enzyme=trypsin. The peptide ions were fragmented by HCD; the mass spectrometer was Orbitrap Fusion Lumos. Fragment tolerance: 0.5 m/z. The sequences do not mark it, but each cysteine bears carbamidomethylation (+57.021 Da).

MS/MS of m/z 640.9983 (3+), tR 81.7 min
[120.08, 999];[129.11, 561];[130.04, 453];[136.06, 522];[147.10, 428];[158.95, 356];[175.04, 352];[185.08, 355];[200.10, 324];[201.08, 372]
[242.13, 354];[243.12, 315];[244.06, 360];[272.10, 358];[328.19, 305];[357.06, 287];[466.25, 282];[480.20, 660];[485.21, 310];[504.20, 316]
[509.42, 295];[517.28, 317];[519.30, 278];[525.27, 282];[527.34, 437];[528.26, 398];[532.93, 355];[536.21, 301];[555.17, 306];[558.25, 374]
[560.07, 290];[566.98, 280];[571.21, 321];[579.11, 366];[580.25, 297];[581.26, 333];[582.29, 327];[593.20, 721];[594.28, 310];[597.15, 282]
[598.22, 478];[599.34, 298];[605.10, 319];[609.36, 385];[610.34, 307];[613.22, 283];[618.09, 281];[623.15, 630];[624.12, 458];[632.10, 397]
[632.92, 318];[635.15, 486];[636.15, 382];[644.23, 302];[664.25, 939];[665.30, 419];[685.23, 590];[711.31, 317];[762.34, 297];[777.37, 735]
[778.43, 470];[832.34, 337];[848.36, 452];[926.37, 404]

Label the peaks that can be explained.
{"147.10": "y1 +K", "480.20": "y4 +GFE", "593.20": "y5 +L", "664.25": "y6 +A", "777.37": "y7 +L", "848.36": "y8 +A", "242.13": "b2 +QL", "598.22": "b6", "711.31": "b7 +I", "466.25": "b4-H2O", "597.15": "y11-NH3++ or y11-H2O++", "635.15": "precursor-H2O+++", "120.08": "F immonium", "594.28": "y5 isotope", "665.30": "y6 isotope", "778.43": "y7 isotope"}

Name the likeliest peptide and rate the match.
QLIEGGISDCALALGFEK 99%